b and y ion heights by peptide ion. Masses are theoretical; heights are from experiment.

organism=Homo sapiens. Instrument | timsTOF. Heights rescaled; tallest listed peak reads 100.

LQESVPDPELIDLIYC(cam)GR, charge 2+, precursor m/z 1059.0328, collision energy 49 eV
371.193 ... 92 <b3>
458.225 ... 76 <b4>
555.234 ... 77 <y4>
557.293 ... 86 <b5>
668.318 ... 100 <y5>
769.373 ... 85 <b7>
781.403 ... 79 <y6>
1009.514 ... 52 <y8>
1348.693 ... 99 <y11>
1560.773 ... 98 <y13>
1562.831 ... 50 <b14>

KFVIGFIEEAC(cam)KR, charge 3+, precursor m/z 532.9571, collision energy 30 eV
303.214 ... 80 <y2>
453.229 ... 100 <y7++>
463.245 ... 38 <y3>
488.323 ... 36 <b4>
534.282 ... 28 <y4>
545.345 ... 53 <b5>
555.274 ... 62 <y9++>
611.816 ... 81 <y10++>
661.350 ... 65 <y11++>
663.324 ... 86 <y5>
692.413 ... 54 <b6>
792.367 ... 38 <y6>
805.497 ... 49 <b7>
905.451 ... 53 <y7>
934.540 ... 59 <b8>
1052.519 ... 21 <y8>
1109.541 ... 58 <y9>
1222.625 ... 42 <y10>

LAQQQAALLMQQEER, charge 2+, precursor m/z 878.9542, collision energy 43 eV
304.162 ... 16 <y2>
313.187 ... 29 <b3>
433.204 ... 27 <y3>
441.246 ... 42 <b4>
561.263 ... 35 <y4>
569.304 ... 68 <b5>
640.341 ... 26 <b6>
689.321 ... 49 <y5>
711.378 ... 54 <b7>
820.362 ... 100 <y6>
824.462 ... 57 <b8>
933.446 ... 71 <y7>
937.547 ... 19 <b9>
1046.530 ... 29 <y8>
1068.587 ... 7 <b10>
1117.567 ... 24 <y9>
1188.604 ... 34 <y10>
1196.646 ... 11 <b11>
1316.663 ... 22 <y11>
1444.721 ... 18 <y12>

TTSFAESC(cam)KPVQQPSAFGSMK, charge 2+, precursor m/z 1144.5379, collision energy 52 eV
422.207 ... 100 <y4>
508.240 ... 43 <b5>
637.283 ... 43 <b6>
640.312 ... 63 <y6>
727.344 ... 77 <y7>
824.397 ... 80 <y8>
952.456 ... 51 <y9>
1012.440 ... 21 <b9>
1276.635 ... 86 <y12>
1561.732 ... 78 <b14>

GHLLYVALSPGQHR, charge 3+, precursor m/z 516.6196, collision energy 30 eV
195.088 ... 8 <b2>
297.659 ... 15 <y5++>
308.172 ... 20 <b3>
312.178 ... 16 <y2>
341.175 ... 3 <y6++>
342.197 ... 12 <b6++>
377.716 ... 10 <b7++>
421.256 ... 17 <b4>
440.236 ... 4 <y3>
497.258 ... 20 <y4>
584.319 ... 16 <b5>
594.311 ... 100 <y5>
681.343 ... 51 <y6>
683.388 ... 45 <b6>
754.425 ... 21 <b7>
794.427 ... 6 <y7>
865.464 ... 8 <y8>
867.509 ... 5 <b8>
954.541 ... 4 <b9>
964.532 ... 6 <y9>

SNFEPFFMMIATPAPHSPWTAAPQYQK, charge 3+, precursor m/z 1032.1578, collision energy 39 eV
349.151 ... 40 <b3>
478.193 ... 63 <b4>
839.920 ... 52 <y15++>
869.383 ... 33 <b7>
890.444 ... 99 <y16++>
925.963 ... 71 <y17++>
982.505 ... 100 <y18++>
1000.423 ... 20 <b8>
1048.025 ... 63 <y19++>
1113.545 ... 82 <y20++>
1189.600 ... 46 <y10>
1309.140 ... 38 <y23++>
1373.661 ... 10 <y24++>
1447.196 ... 81 <y25++>

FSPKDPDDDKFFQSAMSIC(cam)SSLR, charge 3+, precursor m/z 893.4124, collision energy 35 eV
575.282 ... 100 <b5>
622.298 ... 13 <y5>
646.793 ... 38 <b11++>
735.382 ... 23 <y6>
787.362 ... 22 <b7>
822.414 ... 16 <y7>
902.389 ... 32 <b8>
1024.491 ... 31 <y9>
1109.991 ... 41 <y19++>

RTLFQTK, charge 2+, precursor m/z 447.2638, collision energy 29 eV
248.160 ... 43 <y2>
371.240 ... 87 <b3>
518.309 ... 100 <b4>
523.287 ... 26 <y4>
646.367 ... 23 <b5>
737.419 ... 52 <y6>
747.415 ... 48 <b6>

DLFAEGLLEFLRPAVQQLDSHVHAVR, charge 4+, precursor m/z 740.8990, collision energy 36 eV
229.118 ... 44 <b2>
345.224 ... 51 <y3>
376.187 ... 61 <b3>
403.225 ... 69 <y7++>
447.224 ... 34 <b4>
460.738 ... 47 <y8++>
482.283 ... 50 <y4>
576.266 ... 41 <b5>
581.310 ... 6 <y10++>
581.352 ... 52 <y5>
633.288 ... 6 <b6>
694.873 ... 33 <y12++>
718.411 ... 36 <y6>
746.372 ... 16 <b7>
778.918 ... 48 <y14++>
805.443 ... 25 <y7>
859.456 ... 43 <b8>
913.511 ... 14 <y16++>
920.470 ... 35 <y8>
987.045 ... 100 <y17++>
1033.554 ... 39 <y9>
1051.566 ... 36 <y18++>
1108.108 ... 52 <y19++>
1161.612 ... 7 <y10>
1164.650 ... 32 <y20++>

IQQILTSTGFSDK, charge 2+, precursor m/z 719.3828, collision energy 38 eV
370.208 ... 100 <b3>
483.293 ... 15 <b4>
496.240 ... 57 <y4>
553.262 ... 30 <y5>
596.377 ... 6 <b5>
654.309 ... 56 <y6>
697.424 ... 35 <b6>
741.341 ... 61 <y7>
842.389 ... 47 <y8>
955.473 ... 68 <y9>
1068.557 ... 6 <y10>
1196.616 ... 10 <y11>